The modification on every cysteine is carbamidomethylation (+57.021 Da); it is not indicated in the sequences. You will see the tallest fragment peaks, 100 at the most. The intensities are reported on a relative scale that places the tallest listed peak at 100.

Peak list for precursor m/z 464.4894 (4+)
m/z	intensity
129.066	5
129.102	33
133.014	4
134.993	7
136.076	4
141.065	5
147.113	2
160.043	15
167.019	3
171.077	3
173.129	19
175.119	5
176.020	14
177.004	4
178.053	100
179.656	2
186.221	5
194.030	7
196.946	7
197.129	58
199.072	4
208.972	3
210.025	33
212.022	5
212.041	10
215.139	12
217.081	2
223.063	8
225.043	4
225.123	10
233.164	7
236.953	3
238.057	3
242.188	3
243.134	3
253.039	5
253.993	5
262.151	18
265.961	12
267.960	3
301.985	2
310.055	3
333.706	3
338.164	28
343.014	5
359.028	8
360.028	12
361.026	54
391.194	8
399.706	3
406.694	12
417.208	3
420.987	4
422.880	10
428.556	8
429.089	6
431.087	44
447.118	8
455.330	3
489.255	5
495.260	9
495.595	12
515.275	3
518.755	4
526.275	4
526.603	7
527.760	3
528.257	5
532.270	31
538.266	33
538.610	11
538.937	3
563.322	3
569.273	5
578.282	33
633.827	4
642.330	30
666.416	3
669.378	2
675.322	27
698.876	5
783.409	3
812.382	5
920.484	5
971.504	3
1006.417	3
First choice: ELESIKTELHHFESR
Confidence in the match: high
Modified residues: none | Calculated mass: 1853.9272 Da | Error: +0.7 ppm | Explained intensity: 29% | Cleavages seen: 12 of 14 | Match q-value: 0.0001 | Protein match: LD29322p (Dmel\CG8507, Q9VH64) | Protein positions: 304-318 | Organism: Drosophila melanogaster | Measured neutral mass: 1853.928 Da
Ions assigned: y1 +R = 175.119; y2 +S = 262.151; y3 +E = 391.194; y4 +F = 538.266; y5 +H = 675.322; y5(2+) = 338.164; y6 +H = 812.382; y6(2+) = 406.694; y8(2+) +EL = 527.760; y9(2+) +T = 578.282; y10(2+) +K = 642.330; y10(3+) = 428.556; y11(2+) +I = 698.876; y12(3+) +S = 495.260; b2 +EL = 243.134; y8-H2O(2+) = 518.755; y9-H2O(2+) = 569.273; b2-H2O = 225.123; a2 = 215.139; y12(3+) iso1 = 495.595

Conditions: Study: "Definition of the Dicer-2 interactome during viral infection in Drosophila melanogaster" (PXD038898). The sample was sourced from Drosophila melanogaster. Conditions of this sample: material: whole adult flies; extract: anti-GFP immunoprecipitate. The digesting enzyme was trypsin. The experiment used Q Exactive as its mass spectrometer.